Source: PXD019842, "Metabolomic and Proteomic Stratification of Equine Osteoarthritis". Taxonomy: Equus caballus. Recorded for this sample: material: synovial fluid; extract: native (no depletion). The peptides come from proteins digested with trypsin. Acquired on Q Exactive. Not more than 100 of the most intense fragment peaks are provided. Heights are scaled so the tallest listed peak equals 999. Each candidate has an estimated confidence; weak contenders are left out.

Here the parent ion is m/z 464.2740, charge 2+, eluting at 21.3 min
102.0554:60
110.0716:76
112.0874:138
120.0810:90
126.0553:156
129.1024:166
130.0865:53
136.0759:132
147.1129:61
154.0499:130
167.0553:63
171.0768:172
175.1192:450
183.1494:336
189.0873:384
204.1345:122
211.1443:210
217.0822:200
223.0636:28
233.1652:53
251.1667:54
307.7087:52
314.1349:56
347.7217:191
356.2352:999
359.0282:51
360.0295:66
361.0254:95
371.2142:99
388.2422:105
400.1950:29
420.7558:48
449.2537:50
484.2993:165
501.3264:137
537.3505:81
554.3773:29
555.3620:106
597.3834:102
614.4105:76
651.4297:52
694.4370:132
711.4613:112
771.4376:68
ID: SEPLIGRR
Confidence: firm, 99%
Could also be: nothing close
Modified residues: none
Cleavages seen: 6 of 7
Source protein: Fibronectin (FN1, Q28377)
Protein positions: 2073-2080
Residues whose order the peaks leave open: G6-R7
What each peak is: 175.1192 y1+ +R; 388.2422 y3+ +GR; 501.3264 y4+ +I; 251.1667 y4++; 614.4105 y5+ +L; 307.7087 y5++; 711.4613 y6+ +P; 356.2352 y6++; 420.7558 y7++ +E; 217.0822 b2+ +SE; 314.1349 b3+ +P; 371.2142 y3-NH3+; 484.2993 y4-NH3+; 597.3834 y5-NH3+; 694.4370 y6-NH3+; 347.7217 y6-NH3++; 189.0873 a2+; 183.1494 PL-CO internal; 211.1443 PL internal; 537.3505 PLIGR internal; 102.0554 immonium E; 112.0874 immonium R-NH3